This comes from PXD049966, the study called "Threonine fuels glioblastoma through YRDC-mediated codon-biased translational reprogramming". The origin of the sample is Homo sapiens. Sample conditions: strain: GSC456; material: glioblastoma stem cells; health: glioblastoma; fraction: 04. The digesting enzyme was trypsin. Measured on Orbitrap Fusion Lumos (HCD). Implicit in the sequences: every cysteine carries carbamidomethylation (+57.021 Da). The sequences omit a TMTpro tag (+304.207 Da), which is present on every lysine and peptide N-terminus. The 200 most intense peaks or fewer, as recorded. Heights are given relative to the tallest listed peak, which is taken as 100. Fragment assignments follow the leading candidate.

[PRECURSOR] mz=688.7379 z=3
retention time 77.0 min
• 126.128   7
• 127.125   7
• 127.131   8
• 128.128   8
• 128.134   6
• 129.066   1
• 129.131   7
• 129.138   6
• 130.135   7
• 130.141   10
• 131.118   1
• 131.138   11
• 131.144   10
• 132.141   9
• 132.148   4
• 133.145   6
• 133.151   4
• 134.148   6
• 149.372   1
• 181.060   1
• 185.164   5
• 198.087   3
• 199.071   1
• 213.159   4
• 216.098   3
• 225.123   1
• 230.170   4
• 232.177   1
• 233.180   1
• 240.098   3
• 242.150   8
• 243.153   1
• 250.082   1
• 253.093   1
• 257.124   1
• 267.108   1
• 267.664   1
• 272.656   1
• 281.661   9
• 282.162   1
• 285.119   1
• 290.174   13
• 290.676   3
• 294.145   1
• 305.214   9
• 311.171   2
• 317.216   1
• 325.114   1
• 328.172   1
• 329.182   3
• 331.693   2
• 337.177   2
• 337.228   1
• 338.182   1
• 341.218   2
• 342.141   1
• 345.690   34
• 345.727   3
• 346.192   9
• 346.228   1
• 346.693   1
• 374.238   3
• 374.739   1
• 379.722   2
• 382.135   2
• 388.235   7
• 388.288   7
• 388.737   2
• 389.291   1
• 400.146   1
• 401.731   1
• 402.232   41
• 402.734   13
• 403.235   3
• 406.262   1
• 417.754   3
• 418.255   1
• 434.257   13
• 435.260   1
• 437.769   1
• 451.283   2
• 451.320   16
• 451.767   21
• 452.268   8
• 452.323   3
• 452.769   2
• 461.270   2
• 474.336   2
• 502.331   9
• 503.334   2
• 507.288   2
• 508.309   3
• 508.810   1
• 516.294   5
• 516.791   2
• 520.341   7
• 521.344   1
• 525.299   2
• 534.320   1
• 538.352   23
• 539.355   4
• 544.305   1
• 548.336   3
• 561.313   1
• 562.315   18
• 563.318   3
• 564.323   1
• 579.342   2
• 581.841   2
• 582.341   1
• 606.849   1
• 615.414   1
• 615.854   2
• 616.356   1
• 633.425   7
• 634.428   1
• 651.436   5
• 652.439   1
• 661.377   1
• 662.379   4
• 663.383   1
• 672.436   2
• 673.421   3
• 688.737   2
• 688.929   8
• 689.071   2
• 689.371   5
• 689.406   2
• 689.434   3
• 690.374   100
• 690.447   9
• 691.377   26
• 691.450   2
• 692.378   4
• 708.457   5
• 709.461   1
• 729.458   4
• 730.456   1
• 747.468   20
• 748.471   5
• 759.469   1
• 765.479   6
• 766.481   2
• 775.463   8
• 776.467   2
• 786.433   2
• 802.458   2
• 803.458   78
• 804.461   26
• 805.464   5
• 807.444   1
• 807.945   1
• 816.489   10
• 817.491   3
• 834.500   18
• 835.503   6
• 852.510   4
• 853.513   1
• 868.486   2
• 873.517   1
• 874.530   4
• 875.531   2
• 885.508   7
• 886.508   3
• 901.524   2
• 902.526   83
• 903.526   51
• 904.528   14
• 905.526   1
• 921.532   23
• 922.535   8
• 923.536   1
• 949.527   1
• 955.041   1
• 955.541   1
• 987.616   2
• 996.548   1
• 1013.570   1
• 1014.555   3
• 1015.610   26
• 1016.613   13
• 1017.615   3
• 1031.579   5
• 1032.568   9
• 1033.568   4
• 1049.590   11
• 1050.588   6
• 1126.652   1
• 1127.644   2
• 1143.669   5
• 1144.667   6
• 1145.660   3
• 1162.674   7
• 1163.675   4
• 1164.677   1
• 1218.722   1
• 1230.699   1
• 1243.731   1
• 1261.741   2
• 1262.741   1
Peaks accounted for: -
Call: none found